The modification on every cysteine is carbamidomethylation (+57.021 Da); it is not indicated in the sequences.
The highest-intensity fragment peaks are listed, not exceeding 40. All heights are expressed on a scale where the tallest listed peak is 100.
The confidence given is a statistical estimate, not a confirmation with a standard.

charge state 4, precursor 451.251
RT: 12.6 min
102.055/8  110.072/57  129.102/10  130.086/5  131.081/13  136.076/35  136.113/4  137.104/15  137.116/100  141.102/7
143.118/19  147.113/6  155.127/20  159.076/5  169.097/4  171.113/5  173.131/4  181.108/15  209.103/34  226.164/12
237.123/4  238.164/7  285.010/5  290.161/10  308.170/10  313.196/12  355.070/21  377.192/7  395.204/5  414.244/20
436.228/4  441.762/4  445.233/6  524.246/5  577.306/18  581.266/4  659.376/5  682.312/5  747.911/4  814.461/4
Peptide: HAVSEGTK(+8.01)AVTK(+8.01)YTSAK(+8.01)
ID confidence: very strong, 99%
Formula: C59[13C]18H128N16[15N]6O26
Calculated mass: 1800.9796 Da
Observed mass: 1800.975 Da
Peak annotations: 155.127 (y_1) | 226.164 (y_2) | 313.196 (y_3) | 414.244 (y_4) | 577.306 (y_5) | 814.461 (y_7) | 747.911 (y_14²⁺) | 209.103 (b_2) | 308.170 (b_3) | 395.204 (b_4) | 524.246 (b_5) | 581.266 (b_6) | 682.312 (b_7) | 445.233 (b_9²⁺) | 137.116 (y_1-H2O) | 290.161 (b_3-H2O) | 377.192 (b_4-H2O) | 436.228 (b_9-H2O²⁺) | 181.108 (a_2) | 131.081 (internal GT-CO) | 143.118 (internal AV-CO) | 159.076 (internal GT) | 171.113 (internal AV) | 238.164 (internal TK(+8.01)) | 102.055 (imm E) | 110.072 (imm H) | 136.076 (imm Y)

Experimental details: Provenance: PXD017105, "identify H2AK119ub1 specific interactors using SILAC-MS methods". Biological source: Homo sapiens. Recorded for this sample: strain: HEK293T; material: nuclear extract pull-down; extract: mononucleosome pull-down, in-gel digest; bait: H2AK119ub1 mononucleosome and unmodified H2A mononucleosome mixed. The protein sample was treated with trypsin for digestion. Fragment spectra were generated by HCD and measured on Q Exactive.